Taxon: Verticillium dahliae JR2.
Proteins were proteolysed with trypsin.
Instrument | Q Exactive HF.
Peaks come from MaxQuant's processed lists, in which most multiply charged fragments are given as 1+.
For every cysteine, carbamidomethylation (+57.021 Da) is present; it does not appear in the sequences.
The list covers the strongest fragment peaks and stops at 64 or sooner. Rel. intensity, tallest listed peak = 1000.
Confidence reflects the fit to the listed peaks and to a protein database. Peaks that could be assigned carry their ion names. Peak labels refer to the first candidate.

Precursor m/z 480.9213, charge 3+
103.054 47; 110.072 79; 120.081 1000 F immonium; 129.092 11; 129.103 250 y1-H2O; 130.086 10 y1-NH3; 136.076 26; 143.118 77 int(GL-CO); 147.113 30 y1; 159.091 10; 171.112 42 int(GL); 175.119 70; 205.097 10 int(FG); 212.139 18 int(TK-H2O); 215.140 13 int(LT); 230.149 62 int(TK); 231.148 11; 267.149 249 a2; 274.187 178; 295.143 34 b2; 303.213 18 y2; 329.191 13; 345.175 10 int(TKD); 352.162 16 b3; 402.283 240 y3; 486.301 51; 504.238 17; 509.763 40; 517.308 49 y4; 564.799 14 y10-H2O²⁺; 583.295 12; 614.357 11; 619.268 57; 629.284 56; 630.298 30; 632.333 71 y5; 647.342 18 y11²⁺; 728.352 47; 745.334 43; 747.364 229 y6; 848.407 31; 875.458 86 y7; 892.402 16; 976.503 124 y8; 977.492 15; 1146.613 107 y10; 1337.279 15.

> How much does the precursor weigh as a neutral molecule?
M = (m/z − 1.00728) × 3 = 1439.742 Da.

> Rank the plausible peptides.
1. FFGLTKDDDVRK, very strong

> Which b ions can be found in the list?
b2 and b3.

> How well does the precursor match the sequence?
theoretical_mz=480.9209; error=+0.8 ppm.